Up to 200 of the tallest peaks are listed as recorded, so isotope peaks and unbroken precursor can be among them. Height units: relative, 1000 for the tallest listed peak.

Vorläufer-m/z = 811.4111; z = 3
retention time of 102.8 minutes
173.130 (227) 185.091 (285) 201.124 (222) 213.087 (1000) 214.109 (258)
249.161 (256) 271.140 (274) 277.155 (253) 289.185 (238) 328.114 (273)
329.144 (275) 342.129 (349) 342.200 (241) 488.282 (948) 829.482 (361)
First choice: LYQEALATVDPDESADLLAQAAK
Reliability: uncertain, 60%
Observed mass: 2431.211 Da
Peak labels:
- 185.091: int. DP-28
- 201.124: y2-17
- 213.087: int. DP
- 249.161: a2
- 271.140: int. AQA
- 277.155: b2
- 289.185: y3
- 328.114: int. DPD
- 329.144: int. QEA
- 342.129: int. PDE
- 342.200: int. DLL
- 488.282: y5
- 829.482: y8

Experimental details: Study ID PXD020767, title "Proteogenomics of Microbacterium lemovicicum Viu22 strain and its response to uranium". In terms of species, the sample is from Microbacterium sp. LEw-1055. The sample: strain: Viu22. Proteolytic enzyme: trypsin. Mass spectrometer used: Q Exactive HF.